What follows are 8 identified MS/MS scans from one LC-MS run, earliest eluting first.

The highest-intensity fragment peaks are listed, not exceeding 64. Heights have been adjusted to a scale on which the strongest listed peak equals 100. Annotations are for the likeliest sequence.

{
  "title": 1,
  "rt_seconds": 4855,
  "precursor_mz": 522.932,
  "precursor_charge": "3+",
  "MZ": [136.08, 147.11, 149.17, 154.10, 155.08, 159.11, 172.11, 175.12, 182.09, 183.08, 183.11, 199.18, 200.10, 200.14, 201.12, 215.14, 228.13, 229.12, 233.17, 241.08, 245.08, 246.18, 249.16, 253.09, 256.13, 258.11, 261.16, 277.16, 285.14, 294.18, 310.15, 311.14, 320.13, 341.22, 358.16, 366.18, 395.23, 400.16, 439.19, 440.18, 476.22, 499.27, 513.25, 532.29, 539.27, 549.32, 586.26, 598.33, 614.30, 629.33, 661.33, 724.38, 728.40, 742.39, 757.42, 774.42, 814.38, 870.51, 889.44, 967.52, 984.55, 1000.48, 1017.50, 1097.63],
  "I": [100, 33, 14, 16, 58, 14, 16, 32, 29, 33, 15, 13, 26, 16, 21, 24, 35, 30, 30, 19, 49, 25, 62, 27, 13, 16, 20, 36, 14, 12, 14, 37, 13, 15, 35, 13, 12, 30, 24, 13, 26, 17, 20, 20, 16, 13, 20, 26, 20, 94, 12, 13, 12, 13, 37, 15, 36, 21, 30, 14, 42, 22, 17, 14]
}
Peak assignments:
147.11 y1 +K
294.18 y2 +F
395.23 y3 +T
532.29 y4 +H
661.33 y5 +E
774.42 y6 +L
889.44 y7 +D
1017.50 y8 +Q
277.16 b2 +IY
1000.48 y8-NH3
249.16 a2
136.08 imm Y
ID: IYSSVQDLEHTFK
Probability: 99%
Also possible: none in contention
Chemical formula: C71H107N17O23
Calculated mass: 1565.7726 Da
Cleavages seen: 9 of 12
Further peaks fit a co-eluting peptide: IDEIINIKPEIDR (3+, m/z 523.30): y1 175.12, b2 229.12, b3 358.16, y5 629.33, y6 757.42, y7 870.51, y8 984.55, y9 1097.63

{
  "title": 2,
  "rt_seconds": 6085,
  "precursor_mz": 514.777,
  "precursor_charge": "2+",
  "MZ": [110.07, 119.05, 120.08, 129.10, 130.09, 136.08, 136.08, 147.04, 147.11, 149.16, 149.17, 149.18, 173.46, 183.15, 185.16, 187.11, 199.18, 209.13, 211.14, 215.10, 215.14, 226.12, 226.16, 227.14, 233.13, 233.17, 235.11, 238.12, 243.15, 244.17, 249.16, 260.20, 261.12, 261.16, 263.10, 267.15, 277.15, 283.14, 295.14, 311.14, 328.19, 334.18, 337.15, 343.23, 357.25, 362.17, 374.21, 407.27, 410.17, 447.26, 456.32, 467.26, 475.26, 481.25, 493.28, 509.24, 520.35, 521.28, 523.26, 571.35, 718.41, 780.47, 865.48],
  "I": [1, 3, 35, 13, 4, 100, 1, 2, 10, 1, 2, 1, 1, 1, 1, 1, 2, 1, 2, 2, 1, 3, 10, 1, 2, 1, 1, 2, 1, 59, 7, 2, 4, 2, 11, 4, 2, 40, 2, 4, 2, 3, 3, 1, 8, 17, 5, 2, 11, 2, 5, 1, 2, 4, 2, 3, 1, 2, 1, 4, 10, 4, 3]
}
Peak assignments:
147.11 y1 +K
244.17 y2 +P
357.25 y3 +L
456.32 y4 +V
571.35 y5 +D
718.41 y6 +F
865.48 y7 +F
311.14 b2 +YF
129.10 y1-H2O
130.09 y1-NH3
226.16 y2-H2O
227.14 y2-NH3
283.14 a2
183.15 int(LP-CO)
187.11 int(DV-CO)
211.14 int(LP)
215.10 int(DV)
235.11 int(FD-CO)
263.10 int(FD)
267.15 int(FF-CO)
295.14 int(FF)
328.19 int(DVL)
362.17 int(FDV)
410.17 int(FFD)
475.26 int(FDVL)
509.24 int(FFDV)
120.08 imm F
136.08 imm Y
ID: YFFDVLPK
Probability: 99%
Also possible: none in contention
Chemical formula: C53H73N9O12
Calculated mass: 1027.5379 Da
Cleavages seen: 7 of 7

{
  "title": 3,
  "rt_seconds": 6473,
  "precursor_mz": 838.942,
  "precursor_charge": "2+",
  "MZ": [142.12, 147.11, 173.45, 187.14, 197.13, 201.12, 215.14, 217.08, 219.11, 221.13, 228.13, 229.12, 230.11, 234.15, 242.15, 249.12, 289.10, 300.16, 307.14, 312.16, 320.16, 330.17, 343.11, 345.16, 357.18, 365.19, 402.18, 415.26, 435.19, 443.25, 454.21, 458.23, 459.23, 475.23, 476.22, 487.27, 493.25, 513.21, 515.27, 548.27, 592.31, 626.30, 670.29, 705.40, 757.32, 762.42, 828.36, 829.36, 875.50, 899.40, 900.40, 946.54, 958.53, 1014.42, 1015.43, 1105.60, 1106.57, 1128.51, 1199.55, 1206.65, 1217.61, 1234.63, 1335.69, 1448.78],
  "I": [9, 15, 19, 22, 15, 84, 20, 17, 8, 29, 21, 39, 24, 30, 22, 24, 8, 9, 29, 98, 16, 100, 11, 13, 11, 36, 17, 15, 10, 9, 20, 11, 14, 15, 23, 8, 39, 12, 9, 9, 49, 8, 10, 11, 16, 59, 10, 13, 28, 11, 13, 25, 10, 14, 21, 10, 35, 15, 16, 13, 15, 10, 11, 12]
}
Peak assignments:
147.11 y1 +K
234.15 y2 +S
365.19 y3 +M
493.25 y4 +Q
592.31 y5 +V
705.40 y6 +I
762.42 y7 +G
875.50 y8 +L
946.54 y9 +A
1106.57 y10 +C(+57.02)
1234.63 y11 +Q
215.14 b2 +IT
330.17 b3 +D
443.25 b4 +L
475.23 y4-H2O
476.22 y4-NH3
1217.61 y11-NH3
197.13 b2-H2O
312.16 b3-H2O
187.14 a2
415.26 a4
217.08 int(TD)
228.13 int(VQ)
242.15 int(LQ)
289.10 int(QC(+57.02))
345.16 int(C(+57.02)AL)
357.18 int(DLQ)
402.18 int(LQC(+57.02))
458.23 int(TDLQ)
ID: ITDLQC(+57.02)ALGIVQMSK
Probability: 99%
Also possible: none in contention
Chemical formula: C71H125N19O23S2
Calculated mass: 1675.8637 Da
Cleavages seen: 13 of 14
Further peaks fit a co-eluting peptide: DITFALDAASSEFC(+57.02)K (2+, m/z 837.89): b2 229.12, y2 307.14, y3 454.21, b5 548.27, y5 670.29, y6 757.32, y7 828.36, y8 899.40, y9 1014.42

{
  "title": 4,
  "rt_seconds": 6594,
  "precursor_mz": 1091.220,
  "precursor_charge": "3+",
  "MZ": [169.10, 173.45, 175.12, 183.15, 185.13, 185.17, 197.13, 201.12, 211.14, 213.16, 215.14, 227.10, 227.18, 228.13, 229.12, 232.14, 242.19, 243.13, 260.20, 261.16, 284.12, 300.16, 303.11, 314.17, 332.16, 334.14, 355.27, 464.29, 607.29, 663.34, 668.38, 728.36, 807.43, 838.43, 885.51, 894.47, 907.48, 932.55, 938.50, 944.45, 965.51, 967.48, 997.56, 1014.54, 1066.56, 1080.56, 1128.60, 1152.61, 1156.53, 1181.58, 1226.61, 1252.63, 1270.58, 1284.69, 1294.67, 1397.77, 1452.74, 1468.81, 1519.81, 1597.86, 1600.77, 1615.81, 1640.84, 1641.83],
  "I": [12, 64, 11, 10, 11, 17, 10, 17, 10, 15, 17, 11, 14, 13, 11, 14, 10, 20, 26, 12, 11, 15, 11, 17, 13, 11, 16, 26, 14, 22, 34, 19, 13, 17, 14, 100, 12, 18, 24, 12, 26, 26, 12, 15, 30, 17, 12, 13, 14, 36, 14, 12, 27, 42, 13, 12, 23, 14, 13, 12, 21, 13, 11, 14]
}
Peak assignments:
260.20 y2 +LK
464.29 y4 +GF
668.38 y6 +GF
894.47 y8 +PE
965.51 y9 +A
1066.56 y10 +T
1181.58 y11 +D
1294.67 y12 +L
1452.74 y14 +GT
1615.81 y15 +Y
242.19 b2 +KL
355.27 b3 +I
885.51 b8
1014.54 b9 +E
1128.60 b10 +N
663.34 b12-H2O++
728.36 b13-NH3++
284.12 int(PEG)
314.17 int(ELA)
334.14 int(EGF)
ID: KLISNSLEENNTELAYGTLDTAPEGFGFLK
Probability: 99%
Also possible: none in contention
Chemical formula: C146H227N35O50
Calculated mass: 3270.6296 Da
Cleavages seen: 15 of 29

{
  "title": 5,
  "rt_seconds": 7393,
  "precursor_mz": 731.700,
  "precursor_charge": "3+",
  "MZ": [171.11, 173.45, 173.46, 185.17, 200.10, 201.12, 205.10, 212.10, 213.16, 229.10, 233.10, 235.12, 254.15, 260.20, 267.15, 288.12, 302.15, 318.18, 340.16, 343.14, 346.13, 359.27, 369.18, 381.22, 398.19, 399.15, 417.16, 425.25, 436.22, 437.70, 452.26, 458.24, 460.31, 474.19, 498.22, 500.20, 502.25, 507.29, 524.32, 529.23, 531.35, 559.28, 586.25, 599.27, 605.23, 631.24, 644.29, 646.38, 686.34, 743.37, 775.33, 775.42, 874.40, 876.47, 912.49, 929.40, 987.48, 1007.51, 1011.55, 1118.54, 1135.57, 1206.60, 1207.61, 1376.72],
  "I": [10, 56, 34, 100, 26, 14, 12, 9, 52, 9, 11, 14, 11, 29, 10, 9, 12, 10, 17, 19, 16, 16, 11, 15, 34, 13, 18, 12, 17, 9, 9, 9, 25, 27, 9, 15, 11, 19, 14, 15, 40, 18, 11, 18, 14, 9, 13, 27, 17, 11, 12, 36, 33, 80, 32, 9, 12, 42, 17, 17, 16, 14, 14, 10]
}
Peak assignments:
260.20 y2 +IK
359.27 y3 +V
460.31 y4 +T
531.35 y5 +A
646.38 y6 +D
775.42 y7 +E
876.47 y8 +T
1007.51 y9 +M
1135.57 y10 +Q
1206.60 y11 +A
1376.72 y13 +GL
213.16 b2 +LV
458.24 b5 +MGG
686.34 b7 +PM
874.40 b9 +MG
987.48 b10 +L
1118.54 y10-NH3
559.28 y10-H2O++
185.17 a2
171.11 int(GL)
200.10 int(AQ)
201.12 int(TV)
212.10 int(GGP)
229.10 int(PM)
233.10 int(MT)
288.12 int(DAT)
302.15 int(MGL)
343.14 int(MGGP)
346.13 int(TED)
417.16 int(GPMM)
1207.61 y11 M+1
ID: LVMGGPMMGLAQMTEDATVIK
Probability: 99%
Also possible: none in contention
Chemical formula: C93H161N23O29S4
Calculated mass: 2192.0713 Da
Cleavages seen: 15 of 20

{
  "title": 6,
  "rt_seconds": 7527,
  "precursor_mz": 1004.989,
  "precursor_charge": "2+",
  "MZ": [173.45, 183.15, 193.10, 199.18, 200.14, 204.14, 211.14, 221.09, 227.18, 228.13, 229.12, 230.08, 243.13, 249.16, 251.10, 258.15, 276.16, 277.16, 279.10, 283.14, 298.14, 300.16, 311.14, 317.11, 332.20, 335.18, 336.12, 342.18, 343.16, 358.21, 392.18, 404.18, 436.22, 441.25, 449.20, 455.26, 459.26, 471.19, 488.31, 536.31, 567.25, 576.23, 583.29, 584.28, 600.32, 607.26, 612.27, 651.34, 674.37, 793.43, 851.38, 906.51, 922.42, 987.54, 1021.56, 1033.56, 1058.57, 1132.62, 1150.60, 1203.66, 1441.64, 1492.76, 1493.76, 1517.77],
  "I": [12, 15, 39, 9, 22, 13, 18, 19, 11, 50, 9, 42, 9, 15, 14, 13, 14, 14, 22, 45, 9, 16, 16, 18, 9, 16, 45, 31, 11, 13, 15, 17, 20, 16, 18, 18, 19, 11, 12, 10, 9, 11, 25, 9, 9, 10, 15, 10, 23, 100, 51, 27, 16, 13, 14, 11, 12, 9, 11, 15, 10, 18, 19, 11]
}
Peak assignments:
276.16 y2 +EK
607.26 y5 +TDD
851.38 y7 +PF
922.42 y8 +A
1441.64 y13
228.13 b2 +NL
342.18 b3 +N
455.26 b4 +I
258.15 y2-H2O
200.14 a2
ID: NLNIIGVMTMAPFTDDEK
Probability: 90%
Also possible: none in contention
Chemical formula: C87H141N21O29S2
Calculated mass: 2007.9645 Da
Cleavages seen: 8 of 17

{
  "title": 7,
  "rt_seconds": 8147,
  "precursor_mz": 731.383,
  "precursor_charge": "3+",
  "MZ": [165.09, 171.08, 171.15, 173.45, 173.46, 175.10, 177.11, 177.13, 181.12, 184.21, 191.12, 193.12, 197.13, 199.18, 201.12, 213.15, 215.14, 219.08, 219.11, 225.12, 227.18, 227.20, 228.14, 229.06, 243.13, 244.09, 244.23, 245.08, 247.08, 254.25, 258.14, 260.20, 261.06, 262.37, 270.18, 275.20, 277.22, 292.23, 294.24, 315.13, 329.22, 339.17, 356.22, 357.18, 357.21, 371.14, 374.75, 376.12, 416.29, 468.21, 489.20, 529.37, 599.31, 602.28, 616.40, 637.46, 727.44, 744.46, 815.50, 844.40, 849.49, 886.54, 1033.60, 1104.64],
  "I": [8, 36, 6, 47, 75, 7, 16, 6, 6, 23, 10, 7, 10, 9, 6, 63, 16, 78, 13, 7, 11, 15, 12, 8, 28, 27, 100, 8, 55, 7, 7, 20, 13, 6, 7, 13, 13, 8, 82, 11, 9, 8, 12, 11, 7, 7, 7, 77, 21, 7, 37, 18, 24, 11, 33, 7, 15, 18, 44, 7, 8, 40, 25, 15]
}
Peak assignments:
260.20 y2 +IK
416.29 y4 +GV
529.37 y5 +L
616.40 y6 +S
744.46 y7 +Q
815.50 y8 +A
886.54 y9 +A
1033.60 y10 +F
1104.64 y11 +A
247.08 b2 +DM
376.12 b3 +E
489.20 b4 +L
602.28 b5 +I
727.44 y7-NH3
229.06 b2-H2O
219.08 a2
258.14 int(SLG)
270.18 int(LGV)
315.13 int(NEA)
339.17 int(ELN-H2O)
356.22 int(ELI)
357.18 int(ELN)
357.21 int(SLGV)
ID: DMELIELNEAFAAQSLGVIK via the M+1 peak
Probability: 90%
Also possible: none in contention
Chemical formula: C97H159N23O32S
Calculated mass: 2190.1242 Da
Cleavages seen: 13 of 19

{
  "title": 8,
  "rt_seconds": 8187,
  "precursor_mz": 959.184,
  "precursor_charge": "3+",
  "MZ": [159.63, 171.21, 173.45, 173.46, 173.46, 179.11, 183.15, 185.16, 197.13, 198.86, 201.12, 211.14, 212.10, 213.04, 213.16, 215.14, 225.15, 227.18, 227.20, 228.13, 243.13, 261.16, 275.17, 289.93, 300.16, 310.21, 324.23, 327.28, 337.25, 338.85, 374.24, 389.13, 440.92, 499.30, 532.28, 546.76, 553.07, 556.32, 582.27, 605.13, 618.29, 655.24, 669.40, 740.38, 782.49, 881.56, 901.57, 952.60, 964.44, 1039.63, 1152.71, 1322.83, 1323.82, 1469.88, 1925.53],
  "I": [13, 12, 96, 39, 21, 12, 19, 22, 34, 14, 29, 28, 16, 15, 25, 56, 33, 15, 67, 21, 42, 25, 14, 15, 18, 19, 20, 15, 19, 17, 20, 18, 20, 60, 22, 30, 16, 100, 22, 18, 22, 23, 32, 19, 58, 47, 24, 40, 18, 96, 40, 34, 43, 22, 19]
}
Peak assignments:
499.30 y5
556.32 y6 +G
669.40 y7 +I
782.49 y8 +L
881.56 y9 +V
952.60 y10 +A
1039.63 y11 +S
1152.71 y12 +I
1322.83 y14 +GL
1469.88 y15 +F
655.24 b6
964.44 b9 +PLV
212.10 int(GGP)
228.13 int(VGA)
310.21 int(PLV)
ID: M(+15.99)GYESAPLVGAAAATFGLISAVLIGGPLGR
Probability: 90%
Also possible: none in contention
Chemical formula: C130H211N33O38S
Calculated mass: 2874.5314 Da
Cleavages seen: 12 of 29

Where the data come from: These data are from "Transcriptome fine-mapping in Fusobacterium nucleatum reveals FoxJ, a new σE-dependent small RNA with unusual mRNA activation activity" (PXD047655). The biological source of the sample is Fusobacterium nucleatum subsp. nucleatum ATCC 23726. Sample conditions: strain: ATCC 23726; material: cells; genome: NZ_CP028109.1. Proteins were subjected to digestion with trypsin. How were the spectra acquired? On Orbitrap Fusion, using HCD.